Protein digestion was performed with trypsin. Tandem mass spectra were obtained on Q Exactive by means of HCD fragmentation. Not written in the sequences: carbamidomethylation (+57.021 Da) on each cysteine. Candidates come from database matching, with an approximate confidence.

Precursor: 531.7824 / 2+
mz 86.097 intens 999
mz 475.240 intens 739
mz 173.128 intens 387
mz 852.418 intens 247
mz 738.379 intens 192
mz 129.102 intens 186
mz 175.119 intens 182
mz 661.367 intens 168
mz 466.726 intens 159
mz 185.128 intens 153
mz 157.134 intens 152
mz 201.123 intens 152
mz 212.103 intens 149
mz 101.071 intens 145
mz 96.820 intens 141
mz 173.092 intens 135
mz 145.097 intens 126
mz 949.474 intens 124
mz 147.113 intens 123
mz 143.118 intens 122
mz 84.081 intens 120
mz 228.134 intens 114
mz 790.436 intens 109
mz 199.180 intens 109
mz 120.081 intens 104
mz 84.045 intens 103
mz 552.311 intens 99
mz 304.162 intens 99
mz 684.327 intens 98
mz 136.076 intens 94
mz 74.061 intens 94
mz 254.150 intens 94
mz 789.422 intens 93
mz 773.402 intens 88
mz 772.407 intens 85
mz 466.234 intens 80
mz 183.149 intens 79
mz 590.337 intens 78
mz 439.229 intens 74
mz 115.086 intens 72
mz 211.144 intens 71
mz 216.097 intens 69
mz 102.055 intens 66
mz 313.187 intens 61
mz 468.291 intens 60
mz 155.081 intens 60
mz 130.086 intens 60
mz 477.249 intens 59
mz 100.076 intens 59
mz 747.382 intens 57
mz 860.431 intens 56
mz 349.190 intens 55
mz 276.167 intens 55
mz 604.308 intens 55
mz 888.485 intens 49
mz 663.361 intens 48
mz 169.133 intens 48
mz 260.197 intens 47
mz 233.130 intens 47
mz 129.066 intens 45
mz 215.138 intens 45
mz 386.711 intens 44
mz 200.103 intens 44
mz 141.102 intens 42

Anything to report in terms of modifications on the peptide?
Nope.

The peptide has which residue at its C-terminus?
The residue is arginine (R).

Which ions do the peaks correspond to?
175.119 y1 +R
276.167 y2 +T
439.229 y3 +Y
552.311 y4 +L
738.379 y6 +GE
852.418 y7 +N
949.474 y8 +P
475.240 y8 2+
211.144 b2 +IP
466.234 y8-H2O 2+
466.726 y8-NH3 2+
183.149 a2
212.103 internal PN
74.061 imm(T)
84.045 imm(E-H2O)
86.097 imm(L/I)
102.055 imm(E)
136.076 imm(Y)

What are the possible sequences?
IPNGELYTR, probability 99%

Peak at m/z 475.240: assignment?
The peak at m/z 475.240 belongs to y8 2+, i.e. the last 8 residues (PNGELYTR), charge 2+.